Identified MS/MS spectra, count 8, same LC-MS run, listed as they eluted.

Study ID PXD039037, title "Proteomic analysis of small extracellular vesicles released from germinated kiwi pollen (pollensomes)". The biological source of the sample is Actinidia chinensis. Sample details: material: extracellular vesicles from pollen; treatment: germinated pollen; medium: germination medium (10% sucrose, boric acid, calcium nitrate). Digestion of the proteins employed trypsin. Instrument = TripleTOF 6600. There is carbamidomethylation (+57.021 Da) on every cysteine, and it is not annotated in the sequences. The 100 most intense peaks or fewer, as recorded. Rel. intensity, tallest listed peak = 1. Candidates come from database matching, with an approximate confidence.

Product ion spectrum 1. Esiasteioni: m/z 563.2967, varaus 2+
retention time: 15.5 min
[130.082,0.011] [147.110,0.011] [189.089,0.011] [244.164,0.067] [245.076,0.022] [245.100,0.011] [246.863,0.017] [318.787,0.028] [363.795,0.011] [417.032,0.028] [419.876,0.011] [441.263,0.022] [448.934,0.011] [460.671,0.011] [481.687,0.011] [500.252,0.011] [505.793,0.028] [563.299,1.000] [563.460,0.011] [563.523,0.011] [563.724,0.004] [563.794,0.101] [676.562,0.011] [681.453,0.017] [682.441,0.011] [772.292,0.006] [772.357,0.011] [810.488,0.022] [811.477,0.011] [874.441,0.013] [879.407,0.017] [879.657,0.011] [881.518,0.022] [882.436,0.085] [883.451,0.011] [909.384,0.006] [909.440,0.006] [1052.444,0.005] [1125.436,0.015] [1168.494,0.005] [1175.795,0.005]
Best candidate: DEAEARPIPK, 0.99
Calculated monoisotopic mass: 1124.5826 Da | Neutral mass: 1124.579 Da
Fragment matches: 147.110 y1; 244.164 y2; 245.076 b2; 441.263 y8 2+; 505.793 y9 2+; 563.299 parent 2+; 681.453 y6; 810.488 y7; 881.518 y8; 882.436 b8

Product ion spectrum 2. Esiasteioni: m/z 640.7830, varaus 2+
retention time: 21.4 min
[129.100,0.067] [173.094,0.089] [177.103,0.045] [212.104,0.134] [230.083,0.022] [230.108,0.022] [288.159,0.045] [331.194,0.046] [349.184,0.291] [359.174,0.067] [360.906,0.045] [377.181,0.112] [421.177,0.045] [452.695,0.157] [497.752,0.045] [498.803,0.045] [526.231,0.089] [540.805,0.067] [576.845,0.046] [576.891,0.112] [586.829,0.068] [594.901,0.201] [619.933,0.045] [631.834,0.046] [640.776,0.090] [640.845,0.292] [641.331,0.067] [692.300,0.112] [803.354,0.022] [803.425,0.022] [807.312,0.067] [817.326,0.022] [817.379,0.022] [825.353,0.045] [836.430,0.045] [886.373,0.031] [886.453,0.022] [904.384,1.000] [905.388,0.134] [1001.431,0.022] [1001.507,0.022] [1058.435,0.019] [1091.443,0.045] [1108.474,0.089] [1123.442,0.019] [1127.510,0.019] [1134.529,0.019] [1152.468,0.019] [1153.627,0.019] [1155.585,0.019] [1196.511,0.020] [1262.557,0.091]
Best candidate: ATGFPDGDVNCK, 0.90
Calculated monoisotopic mass: 1279.5503 Da | Neutral mass: 1279.551 Da
Fragment matches: 173.094 b2; 212.104 b3-H2O; 349.184 a4; 359.174 b4-H2O; 377.181 b4; 452.695 y8 2+; 526.231 y9 2+; 692.300 y6; 886.373 y8-H2O; 904.384 y8; 905.388 y8 13C; 1091.443 y10-NH3; 1108.474 y10

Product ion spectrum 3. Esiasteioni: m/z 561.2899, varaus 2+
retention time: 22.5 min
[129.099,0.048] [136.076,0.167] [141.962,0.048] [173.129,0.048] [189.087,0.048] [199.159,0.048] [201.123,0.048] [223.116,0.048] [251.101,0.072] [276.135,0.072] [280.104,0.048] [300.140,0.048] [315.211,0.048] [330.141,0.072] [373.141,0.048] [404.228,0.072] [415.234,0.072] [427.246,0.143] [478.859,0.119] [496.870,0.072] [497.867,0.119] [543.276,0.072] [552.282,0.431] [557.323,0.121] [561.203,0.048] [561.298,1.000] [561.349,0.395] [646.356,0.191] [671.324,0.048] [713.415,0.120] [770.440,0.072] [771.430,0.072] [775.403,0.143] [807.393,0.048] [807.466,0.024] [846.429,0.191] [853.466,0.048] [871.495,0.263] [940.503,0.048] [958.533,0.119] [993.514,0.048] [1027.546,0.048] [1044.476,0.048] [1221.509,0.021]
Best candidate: YSTGGVLEPAK, 0.90
Calculated monoisotopic mass: 1120.5764 Da | Neutral mass: 1120.565 Da
Fragment matches: 136.076 Y immonium; 189.087 int(ST); 201.123 y2-NH3; 251.101 b2; 427.246 y9-H2O 2+; 552.282 parent-H2O 2+; 557.323 y5; 561.298 parent 2+; 713.415 y7; 770.440 y8; 807.393 b8; 853.466 y9-H2O; 871.495 y9; 940.503 y10-H2O; 958.533 y10

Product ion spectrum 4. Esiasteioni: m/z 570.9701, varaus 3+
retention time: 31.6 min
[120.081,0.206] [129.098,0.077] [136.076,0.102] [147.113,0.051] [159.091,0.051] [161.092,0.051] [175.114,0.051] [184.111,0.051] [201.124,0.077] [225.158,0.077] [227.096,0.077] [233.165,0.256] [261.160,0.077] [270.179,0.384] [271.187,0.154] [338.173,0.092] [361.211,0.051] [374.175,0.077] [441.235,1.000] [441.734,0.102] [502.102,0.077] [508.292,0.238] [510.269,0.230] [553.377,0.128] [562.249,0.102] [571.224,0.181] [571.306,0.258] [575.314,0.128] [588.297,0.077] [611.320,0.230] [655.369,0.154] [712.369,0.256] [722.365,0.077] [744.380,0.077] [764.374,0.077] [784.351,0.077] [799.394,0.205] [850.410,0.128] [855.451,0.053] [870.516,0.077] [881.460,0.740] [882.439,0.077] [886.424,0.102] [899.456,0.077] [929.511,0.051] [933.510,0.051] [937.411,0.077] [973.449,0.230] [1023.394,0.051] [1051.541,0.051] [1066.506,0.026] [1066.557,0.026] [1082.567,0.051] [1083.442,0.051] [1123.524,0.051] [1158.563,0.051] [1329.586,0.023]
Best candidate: VGLIGLGQSSSTTTAYR, 0.99
Calculated monoisotopic mass: 1709.8948 Da | Neutral mass: 1709.888 Da
Fragment matches: 136.076 Y immonium; 270.179 b3; 510.269 y4; 553.377 b6; 611.320 y5; 712.369 y6; 799.394 y7; 886.424 y8; 973.449 y9; 1082.567 b12-H2O; 1158.563 y11

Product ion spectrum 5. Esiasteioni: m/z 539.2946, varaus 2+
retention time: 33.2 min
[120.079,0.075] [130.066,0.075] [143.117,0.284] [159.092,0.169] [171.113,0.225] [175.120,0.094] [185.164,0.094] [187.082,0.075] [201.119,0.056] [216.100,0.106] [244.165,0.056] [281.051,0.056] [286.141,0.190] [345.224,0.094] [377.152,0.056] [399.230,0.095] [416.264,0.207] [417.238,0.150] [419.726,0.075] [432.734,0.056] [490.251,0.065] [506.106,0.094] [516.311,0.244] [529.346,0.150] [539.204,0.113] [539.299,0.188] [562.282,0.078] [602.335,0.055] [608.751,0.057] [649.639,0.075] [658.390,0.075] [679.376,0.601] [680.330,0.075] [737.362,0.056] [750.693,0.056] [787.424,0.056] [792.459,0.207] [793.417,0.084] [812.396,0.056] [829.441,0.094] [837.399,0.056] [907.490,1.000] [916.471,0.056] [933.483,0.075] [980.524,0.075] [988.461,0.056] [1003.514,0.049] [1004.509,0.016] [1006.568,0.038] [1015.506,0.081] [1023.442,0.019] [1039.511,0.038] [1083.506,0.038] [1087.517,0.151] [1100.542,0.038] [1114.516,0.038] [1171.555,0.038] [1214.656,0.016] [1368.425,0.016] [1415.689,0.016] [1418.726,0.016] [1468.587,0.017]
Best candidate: AVDLYVLER, 0.90
Calculated monoisotopic mass: 1076.5866 Da | Neutral mass: 1076.575 Da
Fragment matches: 143.117 a2; 171.113 b2; 175.120 y1; 286.141 b3; 399.230 b4; 417.238 y3; 516.311 y4; 539.299 parent 2+; 562.282 b5; 679.376 y5; 792.459 y6; 907.490 y7; 1006.568 y8

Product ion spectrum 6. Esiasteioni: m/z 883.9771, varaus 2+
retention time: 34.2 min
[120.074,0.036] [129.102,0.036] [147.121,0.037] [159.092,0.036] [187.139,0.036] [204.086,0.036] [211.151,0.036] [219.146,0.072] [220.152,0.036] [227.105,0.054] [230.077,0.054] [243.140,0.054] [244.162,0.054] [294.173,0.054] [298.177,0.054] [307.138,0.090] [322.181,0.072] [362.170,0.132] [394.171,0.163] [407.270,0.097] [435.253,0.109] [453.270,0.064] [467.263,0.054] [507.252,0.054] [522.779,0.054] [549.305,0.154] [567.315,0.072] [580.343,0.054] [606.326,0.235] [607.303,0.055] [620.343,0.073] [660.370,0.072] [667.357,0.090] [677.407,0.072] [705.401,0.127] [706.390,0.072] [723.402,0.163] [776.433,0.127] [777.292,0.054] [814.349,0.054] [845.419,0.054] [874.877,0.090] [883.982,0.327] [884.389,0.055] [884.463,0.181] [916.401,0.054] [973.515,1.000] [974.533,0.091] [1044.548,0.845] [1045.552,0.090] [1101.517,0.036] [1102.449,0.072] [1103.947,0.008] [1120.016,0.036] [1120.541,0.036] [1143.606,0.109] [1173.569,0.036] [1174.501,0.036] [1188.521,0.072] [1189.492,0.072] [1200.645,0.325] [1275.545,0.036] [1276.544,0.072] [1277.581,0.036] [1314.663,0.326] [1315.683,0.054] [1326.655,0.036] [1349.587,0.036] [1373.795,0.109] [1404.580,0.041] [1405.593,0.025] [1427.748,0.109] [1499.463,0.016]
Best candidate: EPLLNGVAPGAQLISCK, 0.99
Calculated monoisotopic mass: 1765.9397 Da | Neutral mass: 1765.940 Da
Fragment matches: 129.102 y1-H2O; 227.105 b2; 307.138 y2; 322.181 b3-H2O; 394.171 y3; 435.253 b4-H2O; 453.270 b4; 467.263 int(PGAQL); 507.252 y4; 522.779 y10 2+; 549.305 b5-H2O; 567.315 b5; 580.343 int(PGAQLI); 606.326 b6-H2O; 607.303 b6-NH3; 620.343 y5; 705.401 b7-H2O; 706.390 b7-NH3; 723.402 b7; 776.433 b8-H2O; 973.515 y9; 1044.548 y10; 1045.552 y10 13C; 1143.606 y11; 1200.645 y12; 1314.663 y13; 1373.795 b14; 1427.748 y14

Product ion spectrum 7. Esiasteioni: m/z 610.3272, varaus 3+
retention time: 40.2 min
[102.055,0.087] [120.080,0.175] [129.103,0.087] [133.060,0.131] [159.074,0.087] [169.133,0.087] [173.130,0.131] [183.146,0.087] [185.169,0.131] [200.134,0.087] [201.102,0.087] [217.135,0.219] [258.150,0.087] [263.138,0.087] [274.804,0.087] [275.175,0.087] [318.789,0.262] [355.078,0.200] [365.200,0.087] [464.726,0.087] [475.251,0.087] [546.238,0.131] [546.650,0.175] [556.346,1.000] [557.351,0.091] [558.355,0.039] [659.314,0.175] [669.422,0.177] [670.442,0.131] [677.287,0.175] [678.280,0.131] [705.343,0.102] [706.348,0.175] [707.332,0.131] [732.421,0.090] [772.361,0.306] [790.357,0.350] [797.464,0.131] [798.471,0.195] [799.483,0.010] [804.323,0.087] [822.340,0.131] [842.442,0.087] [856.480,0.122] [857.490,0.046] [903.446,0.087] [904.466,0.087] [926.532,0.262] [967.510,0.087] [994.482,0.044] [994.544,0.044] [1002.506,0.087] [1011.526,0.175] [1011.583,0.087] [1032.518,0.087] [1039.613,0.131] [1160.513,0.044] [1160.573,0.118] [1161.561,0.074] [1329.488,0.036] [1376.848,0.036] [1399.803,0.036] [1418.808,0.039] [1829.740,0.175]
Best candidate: LMSSEELLEQLPALQK, 0.90
Calculated monoisotopic mass: 1827.9652 Da | Neutral mass: 1827.960 Da
Fragment matches: 102.055 E immonium; 129.103 y1-H2O; 217.135 a2; 258.150 y2-NH3; 275.175 y2; 556.346 y5; 557.351 y5 13C; 558.355 y5 13C2; 669.422 y6; 677.287 b6; 772.361 b7-H2O; 790.357 b7; 903.446 b8; 926.532 y8; 1039.613 y9; 1160.573 b10

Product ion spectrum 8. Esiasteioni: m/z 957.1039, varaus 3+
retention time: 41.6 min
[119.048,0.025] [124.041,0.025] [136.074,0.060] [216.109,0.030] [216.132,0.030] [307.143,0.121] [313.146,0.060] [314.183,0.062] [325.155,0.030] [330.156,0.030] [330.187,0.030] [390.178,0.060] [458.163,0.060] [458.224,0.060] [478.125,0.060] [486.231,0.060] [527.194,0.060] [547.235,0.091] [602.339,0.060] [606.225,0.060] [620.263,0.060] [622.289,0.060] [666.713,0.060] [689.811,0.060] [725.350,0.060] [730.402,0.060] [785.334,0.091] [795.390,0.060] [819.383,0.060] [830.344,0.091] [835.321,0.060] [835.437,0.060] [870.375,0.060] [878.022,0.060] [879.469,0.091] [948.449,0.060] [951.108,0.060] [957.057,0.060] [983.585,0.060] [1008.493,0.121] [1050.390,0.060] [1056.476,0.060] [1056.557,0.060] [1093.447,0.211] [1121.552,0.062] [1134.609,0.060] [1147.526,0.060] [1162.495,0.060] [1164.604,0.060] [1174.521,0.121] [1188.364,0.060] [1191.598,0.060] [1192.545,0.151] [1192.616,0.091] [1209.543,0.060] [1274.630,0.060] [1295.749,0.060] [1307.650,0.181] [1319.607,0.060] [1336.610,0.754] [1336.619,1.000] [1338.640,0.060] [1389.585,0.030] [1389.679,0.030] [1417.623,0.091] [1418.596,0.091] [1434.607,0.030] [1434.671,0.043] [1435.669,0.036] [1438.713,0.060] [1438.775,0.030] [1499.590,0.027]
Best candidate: SCDDIFNQLVQGGVPPDELYDTVCK, 0.90
Calculated monoisotopic mass: 2868.2946 Da | Neutral mass: 2868.290 Da
Fragment matches: 136.074 Y immonium; 307.143 y2; 390.178 int(FNQ); 478.125 b4; 622.289 y5; 785.334 y6; 951.108 parent-H2O 3+; 1093.447 b9; 1174.521 b10-H2O; 1192.545 b10; 1319.607 y11-NH3; 1336.610 y11; 1417.623 b13-NH3; 1434.607 b13